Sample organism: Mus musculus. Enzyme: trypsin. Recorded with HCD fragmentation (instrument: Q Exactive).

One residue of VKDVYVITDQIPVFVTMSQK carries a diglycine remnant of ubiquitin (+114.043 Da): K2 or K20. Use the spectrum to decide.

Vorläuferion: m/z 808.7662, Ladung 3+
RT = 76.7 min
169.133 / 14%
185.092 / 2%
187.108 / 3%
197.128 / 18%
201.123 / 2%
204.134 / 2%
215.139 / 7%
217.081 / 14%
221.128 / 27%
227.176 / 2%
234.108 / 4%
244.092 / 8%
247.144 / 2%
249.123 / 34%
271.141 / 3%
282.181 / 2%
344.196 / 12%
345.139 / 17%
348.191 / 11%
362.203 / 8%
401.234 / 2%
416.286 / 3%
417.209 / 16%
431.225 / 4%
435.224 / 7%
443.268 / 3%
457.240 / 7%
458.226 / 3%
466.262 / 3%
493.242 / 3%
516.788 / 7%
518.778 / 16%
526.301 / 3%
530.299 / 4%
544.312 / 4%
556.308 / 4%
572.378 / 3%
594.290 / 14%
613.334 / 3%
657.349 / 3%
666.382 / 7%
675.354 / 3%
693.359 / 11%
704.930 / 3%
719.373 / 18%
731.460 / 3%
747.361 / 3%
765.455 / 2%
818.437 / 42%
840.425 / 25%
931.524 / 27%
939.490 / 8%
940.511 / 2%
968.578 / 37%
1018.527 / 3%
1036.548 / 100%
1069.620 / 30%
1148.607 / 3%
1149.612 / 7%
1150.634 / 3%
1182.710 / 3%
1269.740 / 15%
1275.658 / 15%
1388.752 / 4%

A fit to b6 at 818.437, b7 at 931.524 and y9 at 1036.548 is obtained with K2 and not with K20. The peptide is VK[GG]DVYVITDQIPVFVTMSQK, with the modification on K2.

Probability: 0.99
Matched peaks:
ion	m/z
y3	362.203
y4	493.242
y5	594.290
y6	693.359
y7	840.425
y8	939.490
y9	1036.548
y9²⁺	518.778
b3	457.240
b4	556.308
b5	719.373
b6	818.437
b7	931.524
b7²⁺	466.262
b8²⁺	516.788
b10	1275.658
b11	1388.752
y3-H2O	344.196
y6-H2O	675.354
y9-H2O	1018.527
int. PV-CO	169.133
int. PV	197.128
int. VT	201.123
int. IT	215.139
int. TD	217.081
int. DQ	244.092
int. VF	247.144
int. TDQ	345.139
int. FVT	348.191
int. PVFV	443.268
int. ITDQ	458.226
int. PVFVT	544.312